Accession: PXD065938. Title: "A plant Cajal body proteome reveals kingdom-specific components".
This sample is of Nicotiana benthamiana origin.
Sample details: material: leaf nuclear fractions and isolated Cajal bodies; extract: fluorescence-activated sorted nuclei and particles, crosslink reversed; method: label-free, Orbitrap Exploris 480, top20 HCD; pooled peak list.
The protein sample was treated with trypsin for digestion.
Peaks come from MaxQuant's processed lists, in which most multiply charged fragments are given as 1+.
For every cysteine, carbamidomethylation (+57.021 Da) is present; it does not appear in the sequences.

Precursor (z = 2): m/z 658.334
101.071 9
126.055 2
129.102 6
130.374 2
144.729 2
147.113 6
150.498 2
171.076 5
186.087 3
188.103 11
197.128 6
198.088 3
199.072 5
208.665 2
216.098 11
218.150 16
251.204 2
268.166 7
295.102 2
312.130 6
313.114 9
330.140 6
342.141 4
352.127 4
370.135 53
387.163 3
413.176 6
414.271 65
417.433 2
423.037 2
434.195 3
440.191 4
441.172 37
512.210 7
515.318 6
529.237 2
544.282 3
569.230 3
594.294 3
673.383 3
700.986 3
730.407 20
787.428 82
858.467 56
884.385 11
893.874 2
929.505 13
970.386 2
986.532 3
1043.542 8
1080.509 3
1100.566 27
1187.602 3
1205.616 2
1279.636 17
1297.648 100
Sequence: QSGGGAAGGSATPVAK
Confidence: 99%
Close rivals: none
Monoisotopic mass: 1314.6528 Da | Matched intensity: 75% | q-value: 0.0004 | Precursor neutral mass: 1314.653 Da
Identified fragments: y9 (787.428); y4 (414.271); y10 (858.467); b5-17 (370.135); b6-17 (441.172); y14 (1100.566); y8 (730.407); y2 (218.150); y11 (929.505); a2 (188.103); b2 (216.098); b12-18 (884.385); a1 (101.071); b4-17 (313.114); y13 (1043.542); b7-17 (512.210); internal-PVA (268.166); b4 (330.140); b4-18 (312.130); y1 (147.113); y1-18 (129.102); internal-PV (197.128); y5 (515.318); b2-17 (199.072); b6-18 (440.191); internal-GGA (186.087); y12 (986.532); b2-18 (198.088); b5 (387.163); y7 (673.383); b14-18 (1080.509); y15 (1187.602); b8-17 (569.230); b7 (529.237)